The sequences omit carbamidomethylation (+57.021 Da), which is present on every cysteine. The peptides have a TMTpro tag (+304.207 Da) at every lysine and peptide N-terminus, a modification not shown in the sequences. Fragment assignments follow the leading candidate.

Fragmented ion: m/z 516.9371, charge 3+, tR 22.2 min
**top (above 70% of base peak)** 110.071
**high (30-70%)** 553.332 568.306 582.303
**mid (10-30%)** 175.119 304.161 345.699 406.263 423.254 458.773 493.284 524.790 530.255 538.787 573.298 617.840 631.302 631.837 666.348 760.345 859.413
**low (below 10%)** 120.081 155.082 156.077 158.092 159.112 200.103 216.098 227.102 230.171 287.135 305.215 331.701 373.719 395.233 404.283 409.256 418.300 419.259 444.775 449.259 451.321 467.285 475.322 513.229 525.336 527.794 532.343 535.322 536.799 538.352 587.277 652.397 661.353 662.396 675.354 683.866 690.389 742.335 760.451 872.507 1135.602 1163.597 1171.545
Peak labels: y1 = 175.119, y2 = 304.161, y4 = 530.255, y5 = 631.302, y6 = 760.345, y7 = 859.413, b1 = 406.263, b2 = 553.332, b3 = 690.389, b3²⁺ = 345.699, b4²⁺ = 395.233, y1-NH3 = 158.092, y2-NH3 = 287.135, y4-NH3 = 513.229, y6-H2O = 742.335, b2-H2O = 535.322, a2 = 525.336, a3 = 662.396, int. PE = 227.102, immonium H = 110.071, immonium F = 120.081, intact tag = 305.215
Rank 1: TFHVETPEER
Estimated probability: 0.99
Alternatives: none close
Modifications: only the fixed ones; Chemical formula: C62[13C]7H106N16[15N]2O22; Mass error: -0.6 ppm; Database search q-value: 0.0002; Protein: RAC-alpha serine/threonine-protein kinase (AKT1, P31749); Residues: 87-96; Observed mass: 1547.789 Da; Stretches of unproven order: P7-E8

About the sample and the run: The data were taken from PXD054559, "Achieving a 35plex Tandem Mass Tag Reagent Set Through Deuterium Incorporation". The sample material stems from Homo sapiens. Experimental condition: material: cells. Enzyme used for proteolysis: trypsin. Note that fragmentation was by HCD.